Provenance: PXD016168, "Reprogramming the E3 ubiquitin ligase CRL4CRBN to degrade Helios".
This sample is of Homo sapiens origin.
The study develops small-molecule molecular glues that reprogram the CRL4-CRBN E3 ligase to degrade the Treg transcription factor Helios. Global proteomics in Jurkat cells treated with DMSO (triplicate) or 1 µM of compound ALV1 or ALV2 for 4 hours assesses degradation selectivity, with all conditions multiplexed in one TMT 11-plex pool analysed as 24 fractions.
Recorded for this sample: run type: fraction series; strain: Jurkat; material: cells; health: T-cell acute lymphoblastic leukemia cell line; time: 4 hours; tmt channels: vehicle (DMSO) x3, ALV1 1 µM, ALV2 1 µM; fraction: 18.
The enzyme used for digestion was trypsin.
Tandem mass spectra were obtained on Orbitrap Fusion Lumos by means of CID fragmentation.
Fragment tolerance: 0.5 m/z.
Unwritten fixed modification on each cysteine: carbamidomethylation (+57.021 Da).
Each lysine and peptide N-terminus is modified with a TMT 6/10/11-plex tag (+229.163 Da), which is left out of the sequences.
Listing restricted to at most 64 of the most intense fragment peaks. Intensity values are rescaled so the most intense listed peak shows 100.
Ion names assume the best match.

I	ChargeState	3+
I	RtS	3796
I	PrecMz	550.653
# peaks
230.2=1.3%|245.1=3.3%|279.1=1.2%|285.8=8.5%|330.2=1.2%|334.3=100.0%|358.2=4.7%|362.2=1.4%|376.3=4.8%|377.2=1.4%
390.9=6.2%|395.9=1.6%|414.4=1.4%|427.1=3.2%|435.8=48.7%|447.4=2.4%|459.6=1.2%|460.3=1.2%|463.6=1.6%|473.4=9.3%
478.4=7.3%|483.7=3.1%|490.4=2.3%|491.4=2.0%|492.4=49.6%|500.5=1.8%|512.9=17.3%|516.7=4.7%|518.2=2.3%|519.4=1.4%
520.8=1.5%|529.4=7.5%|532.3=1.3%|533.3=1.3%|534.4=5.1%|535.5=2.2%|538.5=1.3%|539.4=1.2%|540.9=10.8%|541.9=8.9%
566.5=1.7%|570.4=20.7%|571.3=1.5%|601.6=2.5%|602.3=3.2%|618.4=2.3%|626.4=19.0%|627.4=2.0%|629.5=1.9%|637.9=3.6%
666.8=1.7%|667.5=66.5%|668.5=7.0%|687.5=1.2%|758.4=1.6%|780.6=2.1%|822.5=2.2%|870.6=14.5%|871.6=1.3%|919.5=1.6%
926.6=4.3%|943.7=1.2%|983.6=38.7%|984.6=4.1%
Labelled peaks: 376.3 -> y1 +K, 473.4 -> y2 +P, 570.4 -> y3 +P, 285.8 -> y3^2, 667.5 -> y4 +P, 334.3 -> y4^2, 780.6 -> y5 +L, 390.9 -> y5^2, 512.9 -> y7^2 +PM(ox), 626.4 -> b4, 870.6 -> b6 +PM(ox), 435.8 -> b6^2, 983.6 -> b7 +L, 492.4 -> b7^2, 540.9 -> b8^2 +P, 637.9 -> b10^2 +PP, 377.2 -> y1 isotope, 571.3 -> y3 isotope, 627.4 -> b4 isotope, 668.5 -> y4 isotope, 871.6 -> b6 isotope, 984.6 -> b7 isotope
First choice: NPNAPM(ox)LPPPK
Confidence: high, 99%
Elemental formula: C69[13C]8H126N16[15N]2O19S
Calculated monoisotopic mass: 1648.9376 Da
Share of listed intensity explained: 80%
Source protein: U2 snRNP-associated SURP motif-containing protein (U2SURP, O15042)
Position in protein: 393-403